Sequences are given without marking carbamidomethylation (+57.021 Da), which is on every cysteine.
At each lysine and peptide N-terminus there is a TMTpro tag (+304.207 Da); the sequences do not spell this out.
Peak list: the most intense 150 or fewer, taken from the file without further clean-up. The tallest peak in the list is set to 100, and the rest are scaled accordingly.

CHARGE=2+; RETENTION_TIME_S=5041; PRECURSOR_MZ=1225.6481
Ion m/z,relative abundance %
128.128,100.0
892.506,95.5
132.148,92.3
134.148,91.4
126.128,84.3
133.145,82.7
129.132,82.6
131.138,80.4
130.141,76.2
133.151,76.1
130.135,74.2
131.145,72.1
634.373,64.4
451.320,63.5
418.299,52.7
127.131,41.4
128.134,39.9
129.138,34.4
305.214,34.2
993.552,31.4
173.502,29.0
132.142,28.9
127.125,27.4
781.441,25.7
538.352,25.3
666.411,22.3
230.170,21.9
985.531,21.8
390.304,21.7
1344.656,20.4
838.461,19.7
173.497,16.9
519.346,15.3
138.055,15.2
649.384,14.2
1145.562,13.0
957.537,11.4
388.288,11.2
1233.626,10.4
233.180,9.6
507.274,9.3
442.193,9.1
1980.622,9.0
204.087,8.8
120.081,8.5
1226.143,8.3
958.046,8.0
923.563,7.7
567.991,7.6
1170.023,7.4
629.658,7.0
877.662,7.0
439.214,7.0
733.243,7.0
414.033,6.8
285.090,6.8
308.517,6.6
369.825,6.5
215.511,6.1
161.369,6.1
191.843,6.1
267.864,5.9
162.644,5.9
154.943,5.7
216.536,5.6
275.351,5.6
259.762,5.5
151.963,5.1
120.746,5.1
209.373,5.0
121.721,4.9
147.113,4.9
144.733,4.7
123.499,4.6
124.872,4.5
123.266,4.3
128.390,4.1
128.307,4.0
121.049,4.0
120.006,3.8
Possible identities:
1) LTDFGFCAQITPEQSK, probability 0.99
Modified residues: only the fixed ones
Error: +0.3 ppm
Order not shown by the fragments: A8-Q9, P12-E13
Identified fragments: 451.320: y1, 538.352: y2, 666.411: y3, 892.506: y5, 993.552: y6, 418.299: b1, 519.346: b2, 634.373: b3, 781.441: b4, 838.461: b5, 985.531: b6, 1145.562: b7, 1344.656: b9, 649.384: y3-NH3, 390.304: a1, 957.537: a6, 442.193: int. PEQS, 120.081: F immonium, 305.214: whole tag, 126.128: tag reporter, 127.125: tag reporter, 127.131: tag reporter, 128.128: tag reporter, 128.134: tag reporter, 129.132: tag reporter, 129.138: tag reporter, 130.135: tag reporter, 130.141: tag reporter, 131.138: tag reporter, 131.145: tag reporter, 132.142: tag reporter, 132.148: tag reporter, 133.145: tag reporter, 133.151: tag reporter, 134.148: tag reporter

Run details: Biological source: Rattus norvegicus. The sample: material: whole brain. Protease for the digest: trypsin. MS/MS on Orbitrap Fusion, fragmentation by HCD.